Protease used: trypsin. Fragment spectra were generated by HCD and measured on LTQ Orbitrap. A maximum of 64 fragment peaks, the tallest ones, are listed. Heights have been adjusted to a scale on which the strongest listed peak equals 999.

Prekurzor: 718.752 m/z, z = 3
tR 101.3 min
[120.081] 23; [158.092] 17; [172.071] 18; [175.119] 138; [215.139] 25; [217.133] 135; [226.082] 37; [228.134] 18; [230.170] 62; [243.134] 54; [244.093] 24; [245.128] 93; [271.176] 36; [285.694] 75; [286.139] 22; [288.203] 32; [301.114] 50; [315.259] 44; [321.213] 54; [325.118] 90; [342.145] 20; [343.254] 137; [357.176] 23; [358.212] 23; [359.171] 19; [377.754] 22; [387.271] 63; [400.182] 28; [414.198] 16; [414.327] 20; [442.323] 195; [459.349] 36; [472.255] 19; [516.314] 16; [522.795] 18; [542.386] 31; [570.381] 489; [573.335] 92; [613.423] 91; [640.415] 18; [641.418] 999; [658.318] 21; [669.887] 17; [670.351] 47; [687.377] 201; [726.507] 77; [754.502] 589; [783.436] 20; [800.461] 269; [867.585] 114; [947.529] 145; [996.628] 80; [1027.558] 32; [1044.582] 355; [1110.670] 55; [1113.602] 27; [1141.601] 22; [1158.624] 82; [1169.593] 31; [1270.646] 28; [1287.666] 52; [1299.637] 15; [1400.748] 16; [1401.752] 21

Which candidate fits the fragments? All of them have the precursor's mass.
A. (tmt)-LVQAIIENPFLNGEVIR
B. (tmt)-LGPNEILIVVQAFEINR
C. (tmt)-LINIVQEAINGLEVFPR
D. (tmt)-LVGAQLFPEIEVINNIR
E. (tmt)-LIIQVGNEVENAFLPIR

Option A. Count of matched b and y ions: 21 for A, 2 for B, 6 for C, 5 for D and 3 for E.

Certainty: 99%
Fragment annotation:
641.418	b4
754.502	b5
570.381	b3
1044.582	y9
800.461	y7
687.377	y6
442.323	b2
947.529	y8
175.119	y1
343.254	b1
217.133	int PF-CO
867.585	b6
245.128	int PF
573.335	y5
613.423	a4
1158.624	y10
996.628	b7
726.507	a5
387.271	y3
230.170	whole tag
1110.670	b8
243.134	int IE
1287.666	y11
301.114	int NGE
670.351	y6-NH3
315.259	a1
226.082	int EN-H2O
271.176	y2-NH3
288.203	y2
1027.558	y9-NH3
542.386	a3
400.182	int NGEV
1270.646	y11-NH3
215.139	int IE-CO
244.093	int EN
358.212	int PFL
357.176	int IEN
120.081	immonium F
1141.601	y10-NH3
286.139	int GEV
1401.752	y12 isotope
658.318	int PFLNGE
414.327	a2
783.436	y7-NH3
472.255	int NPFL
359.171	int NPF
172.071	int NG
228.134	int VQ
522.795	y9++
158.092	y1-NH3
1400.748	y12
516.314	y4
414.198	int LNGE